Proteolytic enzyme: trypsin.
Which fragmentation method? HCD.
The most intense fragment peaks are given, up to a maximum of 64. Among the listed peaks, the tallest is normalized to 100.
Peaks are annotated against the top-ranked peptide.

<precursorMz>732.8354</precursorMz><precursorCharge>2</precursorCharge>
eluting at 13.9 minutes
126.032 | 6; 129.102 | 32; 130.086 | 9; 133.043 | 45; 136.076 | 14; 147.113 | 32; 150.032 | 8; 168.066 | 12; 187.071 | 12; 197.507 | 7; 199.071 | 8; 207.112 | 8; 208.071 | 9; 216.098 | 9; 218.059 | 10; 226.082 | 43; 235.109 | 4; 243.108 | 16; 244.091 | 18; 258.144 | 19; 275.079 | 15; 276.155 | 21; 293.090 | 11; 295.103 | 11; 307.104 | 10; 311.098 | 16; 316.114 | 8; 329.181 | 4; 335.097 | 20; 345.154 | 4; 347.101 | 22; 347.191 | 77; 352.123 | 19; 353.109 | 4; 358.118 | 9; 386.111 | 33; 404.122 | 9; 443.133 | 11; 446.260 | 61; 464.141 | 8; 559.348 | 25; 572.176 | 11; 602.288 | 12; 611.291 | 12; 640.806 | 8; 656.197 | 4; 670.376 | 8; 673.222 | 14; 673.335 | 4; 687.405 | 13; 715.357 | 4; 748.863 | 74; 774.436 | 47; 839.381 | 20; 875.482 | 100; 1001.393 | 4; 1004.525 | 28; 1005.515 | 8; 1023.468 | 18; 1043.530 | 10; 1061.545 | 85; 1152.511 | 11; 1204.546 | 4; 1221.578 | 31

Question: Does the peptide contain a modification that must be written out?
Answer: Yes, carbamidomethylation on C3.

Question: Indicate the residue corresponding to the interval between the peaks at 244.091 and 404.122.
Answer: Here the gap is 160.031, a match for cysteine (C) with carbamidomethylation with its residue mass of 160.031.

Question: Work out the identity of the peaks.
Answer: 129.102 -> y1-H2O, 130.086 -> y1-NH3, 133.043 -> immonium C(cam), 147.113 -> y1, 187.071 -> int. GE, 216.098 -> a2, 218.059 -> int. C[+57.0215]G, 226.082 -> b2-H2O, 244.091 -> b2, 258.144 -> y2-H2O, 275.079 -> int. NC[+57.0215], 276.155 -> y2, 329.181 -> y3-H2O, 347.101 -> int. C[+57.0215]GE, 347.191 -> y3, 386.111 -> b3-H2O, 404.122 -> b3, 443.133 -> b4-H2O, 446.260 -> y4, 559.348 -> y5, 572.176 -> b5-H2O, 602.288 -> y11-H2O++, 611.291 -> y11++, 670.376 -> y6-NH3, 673.222 -> b6-H2O, 687.405 -> y6, 774.436 -> y7, 875.482 -> y8, 1001.393 -> b9-H2O, 1004.525 -> y9, 1043.530 -> y10-H2O, 1061.545 -> y10, 1204.546 -> y11-NH3, 1221.578 -> y11

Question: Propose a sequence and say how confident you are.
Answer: {"ENC[+57.0215]GETSQIVAEK": 0.99}

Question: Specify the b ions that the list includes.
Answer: b2 and b3.

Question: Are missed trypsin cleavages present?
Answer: There are none.

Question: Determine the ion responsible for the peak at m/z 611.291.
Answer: m/z 611.291, ion y11++, the last 11 residues (CGETSQIVAEK), charge 2+.

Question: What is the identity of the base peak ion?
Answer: You are looking at y8 at m/z 875.482, which corresponds to the last 8 residues (TSQIVAEK), charge 1+.